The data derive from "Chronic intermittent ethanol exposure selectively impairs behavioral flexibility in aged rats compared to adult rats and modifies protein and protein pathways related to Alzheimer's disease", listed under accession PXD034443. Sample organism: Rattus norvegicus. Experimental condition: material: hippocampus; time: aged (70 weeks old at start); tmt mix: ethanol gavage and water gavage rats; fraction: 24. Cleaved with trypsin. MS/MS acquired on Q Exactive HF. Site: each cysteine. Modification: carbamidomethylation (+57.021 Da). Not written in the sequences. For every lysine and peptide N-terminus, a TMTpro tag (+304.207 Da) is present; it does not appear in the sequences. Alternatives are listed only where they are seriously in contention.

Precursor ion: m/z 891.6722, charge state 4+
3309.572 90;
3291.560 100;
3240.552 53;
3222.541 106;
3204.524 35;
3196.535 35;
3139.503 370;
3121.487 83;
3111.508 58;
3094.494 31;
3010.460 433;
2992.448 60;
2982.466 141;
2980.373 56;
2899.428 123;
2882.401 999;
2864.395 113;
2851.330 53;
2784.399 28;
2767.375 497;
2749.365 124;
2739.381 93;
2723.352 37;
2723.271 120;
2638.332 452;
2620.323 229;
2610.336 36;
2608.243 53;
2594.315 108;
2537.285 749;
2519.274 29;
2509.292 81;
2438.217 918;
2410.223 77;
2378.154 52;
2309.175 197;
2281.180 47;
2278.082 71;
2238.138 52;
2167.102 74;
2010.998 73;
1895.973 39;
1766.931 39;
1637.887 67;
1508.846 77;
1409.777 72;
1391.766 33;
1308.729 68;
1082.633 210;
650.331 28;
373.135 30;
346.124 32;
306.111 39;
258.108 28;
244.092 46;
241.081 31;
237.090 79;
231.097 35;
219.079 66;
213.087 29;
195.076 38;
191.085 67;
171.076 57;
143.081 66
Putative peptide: SEEKPETVEEEDRAAEVTEDQETSMS, probability 99%
Calculated mass: 3562.6602 Da | Error: -0.1 ppm | Bond coverage: 21 of 25 | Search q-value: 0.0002 | Source protein: Caytaxin (Atcay, Q1M168) | Residues: 347-372 | Observed mass: 3562.660 Da | Residues the ladder does not order: S1-E3, P5-E6, M25-S26
Explained peaks:
3309.572 90 "b24-H2O";
3291.560 100 "?";
3240.552 53 "b23";
3222.541 106 "b23-H2O";
3204.524 35 "?";
3196.535 35 "?";
3139.503 370 "b22";
3121.487 83 "b22-H2O";
3111.508 58 "a22";
3094.494 31 "?";
3010.460 433 "b21";
2992.448 60 "b21-H2O";
2982.466 141 "a21";
2980.373 56 "?";
2899.428 123 "?";
2882.401 999 "b20";
2864.395 113 "b20-H2O";
2851.330 53 "?";
2784.399 28 "?";
2767.375 497 "b19";
2749.365 124 "b19-H2O";
2739.381 93 "a19";
2723.352 37 "?";
2723.271 120 "?";
2638.332 452 "b18";
2620.323 229 "b18-H2O";
2610.336 36 "a18";
2608.243 53 "?";
2594.315 108 "?";
2537.285 749 "b17";
2519.274 29 "b17-H2O";
2509.292 81 "a17";
2438.217 918 "b16";
2410.223 77 "a16";
2378.154 52 "?";
2309.175 197 "b15";
2281.180 47 "a15";
2278.082 71 "?";
2238.138 52 "b14";
2167.102 74 "b13";
2010.998 73 "b12";
1895.973 39 "b11";
1766.931 39 "b10";
1637.887 67 "b9";
1508.846 77 "b8";
1409.777 72 "b7";
1391.766 33 "b7-H2O";
1308.729 68 "b6";
1082.633 210 "b4";
650.331 28 "b3";
373.135 30 "int. EDQ";
346.124 32 "int. TED";
306.111 39 "y3-H2O";
258.108 28 "int. QE";
244.092 46 "int. DQ";
241.081 31 "?";
237.090 79 "y2";
231.097 35 "int. ET";
219.079 66 "y2-H2O";
213.087 29 "int. ET-H2O";
195.076 38 "?";
191.085 67 "?";
171.076 57 "?";
143.081 66 "int. AA"